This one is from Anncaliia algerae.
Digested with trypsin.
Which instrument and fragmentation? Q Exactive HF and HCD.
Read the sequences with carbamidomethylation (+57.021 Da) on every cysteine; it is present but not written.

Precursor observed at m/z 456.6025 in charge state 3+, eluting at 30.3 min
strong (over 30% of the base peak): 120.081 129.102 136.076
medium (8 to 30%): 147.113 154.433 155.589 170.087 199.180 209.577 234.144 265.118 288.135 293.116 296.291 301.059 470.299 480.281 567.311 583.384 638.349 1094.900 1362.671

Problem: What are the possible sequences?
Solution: KVEIIFASFVSK
ID confidence: near certain

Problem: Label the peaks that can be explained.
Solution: 120.081 = imm. F | 129.102 = y1-H2O | 470.299 = b4 | 234.144 = y2 | 147.113 = y1 | 638.349 = y6 | 567.311 = y5 | 583.384 = b5 | 480.281 = y4

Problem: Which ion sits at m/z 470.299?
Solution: The ion b4 gives the peak at m/z 470.299; it corresponds to the first 4 residues (KVEI), charge 1+.

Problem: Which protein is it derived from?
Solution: Pyruvate kinase (H312_00888, A0A059F3D0), residues 181 to 192.

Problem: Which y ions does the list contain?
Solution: y1, y2, y4, y5 and y6.